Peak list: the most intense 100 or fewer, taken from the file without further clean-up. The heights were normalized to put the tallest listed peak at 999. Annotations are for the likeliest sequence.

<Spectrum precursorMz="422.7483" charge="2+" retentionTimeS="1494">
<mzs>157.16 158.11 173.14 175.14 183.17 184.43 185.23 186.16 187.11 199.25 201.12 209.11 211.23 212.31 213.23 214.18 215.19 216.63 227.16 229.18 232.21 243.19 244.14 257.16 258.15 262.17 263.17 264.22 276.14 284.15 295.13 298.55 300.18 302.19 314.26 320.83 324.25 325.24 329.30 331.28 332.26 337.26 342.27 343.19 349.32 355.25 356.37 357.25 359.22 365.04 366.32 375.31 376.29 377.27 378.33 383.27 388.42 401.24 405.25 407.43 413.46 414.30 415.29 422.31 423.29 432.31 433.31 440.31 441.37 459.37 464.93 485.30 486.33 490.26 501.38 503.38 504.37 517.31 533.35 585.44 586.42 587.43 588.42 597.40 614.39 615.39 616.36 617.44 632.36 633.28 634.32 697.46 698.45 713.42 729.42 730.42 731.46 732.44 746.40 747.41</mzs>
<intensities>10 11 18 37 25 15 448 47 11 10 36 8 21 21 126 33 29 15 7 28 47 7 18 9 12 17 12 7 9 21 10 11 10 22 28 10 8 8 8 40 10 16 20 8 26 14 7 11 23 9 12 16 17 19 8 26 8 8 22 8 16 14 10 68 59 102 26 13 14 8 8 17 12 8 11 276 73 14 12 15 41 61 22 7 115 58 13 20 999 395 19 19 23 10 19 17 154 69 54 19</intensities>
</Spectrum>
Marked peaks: y1 +R = 175.14; y2 +G = 232.21; y3 +V = 331.28; y4 +T = 432.31; y5 +A = 503.38; y6 +E = 632.36; y7 +V = 731.46; b2 +LV = 213.23; b3 +E = 342.27; y6-H2O = 614.39; a2 = 185.23; y4 M+1 = 433.31; y5 M+1 = 504.37; y6 M+1 = 633.28; y7 M+1 = 732.44
Peptide call: LVEATVGR
Posterior probability: 99%
Elemental formula: C36H65N11O12
Calculated mass: 843.4814 Da
Bonds covered: 7 of 7
Order taken from the database: none

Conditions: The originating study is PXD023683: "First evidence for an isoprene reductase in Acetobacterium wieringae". Conditions of this sample: organism: enrichment culture (Acetobacterium wieringae and Comamonas sp.); material: cells; medium: H2/bicarbonate minimal medium; treatment: no isoprene; time: 10 days. The peptides result from digestion with trypsin. Tandem mass spectra were obtained on Orbitrap Fusion Lumos by means of HCD fragmentation. Low-resolution MS/MS; allow 0.5 m/z on fragment masses.